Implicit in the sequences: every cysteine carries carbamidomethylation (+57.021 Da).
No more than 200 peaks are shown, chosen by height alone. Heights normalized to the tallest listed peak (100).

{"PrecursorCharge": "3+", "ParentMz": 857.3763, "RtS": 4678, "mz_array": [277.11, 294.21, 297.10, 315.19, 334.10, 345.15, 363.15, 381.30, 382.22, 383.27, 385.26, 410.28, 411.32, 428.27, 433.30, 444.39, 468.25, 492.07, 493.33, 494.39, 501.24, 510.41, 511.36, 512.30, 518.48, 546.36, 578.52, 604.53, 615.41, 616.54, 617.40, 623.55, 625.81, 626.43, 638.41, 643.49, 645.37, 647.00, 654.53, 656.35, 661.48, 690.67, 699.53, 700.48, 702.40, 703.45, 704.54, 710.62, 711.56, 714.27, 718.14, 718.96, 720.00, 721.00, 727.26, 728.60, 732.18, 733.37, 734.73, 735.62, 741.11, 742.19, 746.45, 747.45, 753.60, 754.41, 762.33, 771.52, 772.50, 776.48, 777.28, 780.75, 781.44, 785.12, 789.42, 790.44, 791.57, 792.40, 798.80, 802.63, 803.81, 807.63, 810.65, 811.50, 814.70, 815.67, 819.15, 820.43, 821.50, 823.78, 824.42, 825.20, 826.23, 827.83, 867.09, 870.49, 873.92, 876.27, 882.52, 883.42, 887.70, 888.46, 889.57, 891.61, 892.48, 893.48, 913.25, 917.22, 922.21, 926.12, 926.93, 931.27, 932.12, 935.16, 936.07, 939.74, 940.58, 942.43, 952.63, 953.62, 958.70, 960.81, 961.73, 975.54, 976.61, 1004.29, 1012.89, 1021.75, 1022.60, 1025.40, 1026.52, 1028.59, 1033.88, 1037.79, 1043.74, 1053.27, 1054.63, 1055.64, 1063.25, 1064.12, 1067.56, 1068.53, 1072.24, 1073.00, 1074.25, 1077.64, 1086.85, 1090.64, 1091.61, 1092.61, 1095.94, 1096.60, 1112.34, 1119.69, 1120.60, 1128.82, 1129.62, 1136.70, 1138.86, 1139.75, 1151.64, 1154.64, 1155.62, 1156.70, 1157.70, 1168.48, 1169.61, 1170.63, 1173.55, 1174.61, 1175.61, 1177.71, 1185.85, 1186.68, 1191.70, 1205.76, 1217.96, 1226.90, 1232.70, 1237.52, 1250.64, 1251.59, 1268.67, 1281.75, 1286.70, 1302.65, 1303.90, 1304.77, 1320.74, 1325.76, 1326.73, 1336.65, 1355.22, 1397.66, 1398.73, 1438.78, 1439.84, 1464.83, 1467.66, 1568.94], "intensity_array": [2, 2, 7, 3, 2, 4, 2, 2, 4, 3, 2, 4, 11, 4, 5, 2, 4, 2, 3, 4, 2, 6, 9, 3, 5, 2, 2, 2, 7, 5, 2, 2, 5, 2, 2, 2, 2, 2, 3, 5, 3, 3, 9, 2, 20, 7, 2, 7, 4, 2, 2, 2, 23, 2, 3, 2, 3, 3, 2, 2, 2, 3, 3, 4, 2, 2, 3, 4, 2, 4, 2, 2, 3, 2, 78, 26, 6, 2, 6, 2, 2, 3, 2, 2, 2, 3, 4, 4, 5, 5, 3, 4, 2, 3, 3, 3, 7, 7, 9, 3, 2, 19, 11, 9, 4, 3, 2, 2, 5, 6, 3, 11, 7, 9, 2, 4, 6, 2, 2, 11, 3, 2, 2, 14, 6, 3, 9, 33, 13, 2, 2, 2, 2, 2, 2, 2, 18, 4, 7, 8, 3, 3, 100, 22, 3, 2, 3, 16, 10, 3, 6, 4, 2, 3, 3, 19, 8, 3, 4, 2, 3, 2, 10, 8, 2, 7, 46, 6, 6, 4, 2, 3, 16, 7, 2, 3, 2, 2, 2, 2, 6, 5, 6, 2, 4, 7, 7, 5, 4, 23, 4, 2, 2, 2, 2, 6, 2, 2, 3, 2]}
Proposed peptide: EANITYQHSEFCDSVSSFSSFK
Confidence in the match: 99%
Precursor mass error: +0.1 ppm
Intensity explained: 42%
Bonds covered: 15 of 21
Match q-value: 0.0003
Precursor neutral mass: 2569.107 Da
Residues whose order the peaks leave open: E1-A2, Y6-Q7, H8-E10, S20-K22
Peaks accounted for: b3 at 315.19, y3 at 381.30, b4-H2O at 410.28, b4 at 428.27, y4 at 468.25, b5-H2O at 511.36, y5 at 615.41, y12²⁺ at 699.53, y6 at 702.40, y6 M+1 at 703.45, y7 at 789.42, y7 M+1 at 790.44, b7 at 820.43, y8-H2O at 870.49, b15-H2O²⁺ at 882.52, y8 at 888.46, y8 M+1 at 889.57, b15²⁺ at 891.61, b16²⁺ at 935.16, y9 at 975.54, y9 M+1 at 976.61, y17²⁺ at 1021.75, b9-H2O at 1026.52, y18²⁺ at 1072.24, y10 at 1090.64, y10 M+1 at 1091.61, y19²⁺ at 1128.82, b10-H2O at 1155.62, b10-H2O M+1 at 1156.70, b10 at 1173.55, b10 M+1 at 1174.61, y20²⁺ at 1185.85, y11 at 1250.64, y11 M+1 at 1251.59, y12 at 1397.66, y12 M+1 at 1398.73

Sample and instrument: The study's record names Mesomycoplasma hyopneumoniae 232 and Mycoplasma feriruminatoris. Conditions of this sample: strain: 232; material: cells; medium: Hayflick medium without glucose with 0.5% sodium pyruvate; time: 48 h growth. The digestion used trypsin. Note that the data were acquired on LTQ Orbitrap Velos with CID fragmentation. Expect fragment mass errors of up to 0.5 m/z.